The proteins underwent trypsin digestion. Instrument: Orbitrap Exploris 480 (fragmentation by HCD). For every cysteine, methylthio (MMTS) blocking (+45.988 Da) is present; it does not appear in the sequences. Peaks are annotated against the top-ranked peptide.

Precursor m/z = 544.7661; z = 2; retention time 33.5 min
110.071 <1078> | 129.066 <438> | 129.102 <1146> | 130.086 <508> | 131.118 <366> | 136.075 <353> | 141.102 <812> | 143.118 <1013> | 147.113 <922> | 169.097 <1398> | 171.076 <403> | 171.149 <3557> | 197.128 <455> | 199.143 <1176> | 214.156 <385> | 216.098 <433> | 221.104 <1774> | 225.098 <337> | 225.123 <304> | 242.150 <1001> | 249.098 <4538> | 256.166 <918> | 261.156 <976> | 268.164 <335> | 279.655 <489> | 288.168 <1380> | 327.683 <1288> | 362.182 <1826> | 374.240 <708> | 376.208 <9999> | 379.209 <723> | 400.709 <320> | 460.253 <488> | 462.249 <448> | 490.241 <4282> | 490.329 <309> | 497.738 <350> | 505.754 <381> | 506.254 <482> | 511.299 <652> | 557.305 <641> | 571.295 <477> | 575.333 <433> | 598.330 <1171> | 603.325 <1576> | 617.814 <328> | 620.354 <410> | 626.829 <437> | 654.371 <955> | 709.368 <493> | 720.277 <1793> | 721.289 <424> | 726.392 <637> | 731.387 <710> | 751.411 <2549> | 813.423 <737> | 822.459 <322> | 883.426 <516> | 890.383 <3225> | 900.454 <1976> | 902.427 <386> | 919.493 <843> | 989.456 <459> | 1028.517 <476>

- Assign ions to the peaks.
  147.113 y1 +K | 720.277 y6 | 890.383 y8 +GI | 989.456 y9 +V | 199.143 b2 +VV | 256.166 b3 +G | 129.102 y1-H2O | 130.086 y1-NH3 | 171.149 a2 | 110.071 imm(H)

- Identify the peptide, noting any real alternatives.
  VVGICGTHEK, 99%

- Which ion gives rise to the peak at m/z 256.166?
  The peak at m/z 256.166 is the ion b3, which here means the first 3 residues (VVG), charge 1+.